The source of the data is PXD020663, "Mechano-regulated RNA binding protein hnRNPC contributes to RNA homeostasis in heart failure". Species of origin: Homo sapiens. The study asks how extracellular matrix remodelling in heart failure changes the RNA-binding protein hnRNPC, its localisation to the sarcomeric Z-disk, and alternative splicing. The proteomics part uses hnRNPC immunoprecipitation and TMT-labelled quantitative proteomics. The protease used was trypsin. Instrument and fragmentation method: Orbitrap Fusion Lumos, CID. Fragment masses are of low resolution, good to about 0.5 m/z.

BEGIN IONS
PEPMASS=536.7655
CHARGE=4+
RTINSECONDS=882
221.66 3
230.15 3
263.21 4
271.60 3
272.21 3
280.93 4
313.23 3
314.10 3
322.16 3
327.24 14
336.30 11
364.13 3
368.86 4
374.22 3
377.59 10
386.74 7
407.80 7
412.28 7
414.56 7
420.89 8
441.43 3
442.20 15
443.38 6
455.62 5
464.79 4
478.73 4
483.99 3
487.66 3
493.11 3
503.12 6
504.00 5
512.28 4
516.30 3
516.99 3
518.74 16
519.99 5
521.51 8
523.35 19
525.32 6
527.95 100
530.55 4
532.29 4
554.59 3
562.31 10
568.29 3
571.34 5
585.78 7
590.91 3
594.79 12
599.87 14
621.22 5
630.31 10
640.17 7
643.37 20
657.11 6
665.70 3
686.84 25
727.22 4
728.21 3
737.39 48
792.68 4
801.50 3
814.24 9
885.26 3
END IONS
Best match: [TMTpro]-HTQTSSGGQAASSHEQAR
Confidence in the match: 99%
Modified residues: a TMTpro tag on the N-terminus | Mass error: +0.1 ppm | Share of listed intensity explained: 39% | Protein match: Filaggrin (FLG, P20930) | Taxon: Homo sapiens | Order not shown by the fragments: T2-Q3, G7-Q9, Q16-R18
Annotation: y3 = 374.22, y4 = 503.12, y5 = 640.17, y6 = 727.22, y7 = 814.24, y8 = 885.26, y12²⁺ = 599.87, y14²⁺ = 686.84, y15²⁺ = 737.39, b1 = 442.20, b3²⁺ = 336.30, b9²⁺ = 594.79, b10²⁺ = 630.31, b3-H2O²⁺ = 327.24, y11-H2O²⁺ or y17-H2O³⁺ = 562.31, y13²⁺ or a3 = 643.37